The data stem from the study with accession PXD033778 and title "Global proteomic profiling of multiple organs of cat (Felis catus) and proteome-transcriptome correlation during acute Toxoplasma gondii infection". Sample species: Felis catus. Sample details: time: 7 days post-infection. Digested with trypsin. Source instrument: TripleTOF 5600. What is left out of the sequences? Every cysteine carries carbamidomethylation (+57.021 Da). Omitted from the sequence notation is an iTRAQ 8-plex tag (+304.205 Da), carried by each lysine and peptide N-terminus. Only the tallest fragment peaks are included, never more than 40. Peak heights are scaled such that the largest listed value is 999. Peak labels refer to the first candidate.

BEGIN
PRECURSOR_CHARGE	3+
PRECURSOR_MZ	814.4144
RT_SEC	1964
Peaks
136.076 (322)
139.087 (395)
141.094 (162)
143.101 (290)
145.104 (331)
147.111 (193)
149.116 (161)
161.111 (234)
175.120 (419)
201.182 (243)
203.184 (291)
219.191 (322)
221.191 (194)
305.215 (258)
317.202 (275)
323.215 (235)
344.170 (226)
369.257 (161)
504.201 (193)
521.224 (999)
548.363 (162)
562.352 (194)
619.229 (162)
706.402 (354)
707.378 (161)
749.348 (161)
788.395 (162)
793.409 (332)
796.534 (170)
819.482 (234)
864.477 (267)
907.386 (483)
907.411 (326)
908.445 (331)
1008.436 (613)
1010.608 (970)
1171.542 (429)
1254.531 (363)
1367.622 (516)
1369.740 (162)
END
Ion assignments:
- y1, 175.120
- y3, 521.224
- y5, 749.348
- y7, 907.411
- y9, 1171.542
- b1^2, 369.257
- b4, 1010.608
- b5^2, 562.352
- y2-NH3, 344.170
- y3-NH3, 504.201
- y4-NH3, 619.229
- Imm-Y, 136.076
- whole tag, 305.215
What it could be:
  KGTDIM(ox)YTGTLDCWR 99%
Formula: C92[13C]14H169N27[15N]2O32S2
Monoisotopic mass: 2440.2340 Da
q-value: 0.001
Source protein: ADP/ATP translocase (SLC25A4, A0ABI7VVA2)
Organism: Felis catus
Precursor neutral mass: 2440.221 Da
Residues the ladder does not order: G2-D4, Y7-T8, G9-T10, L11-D12, C13-W14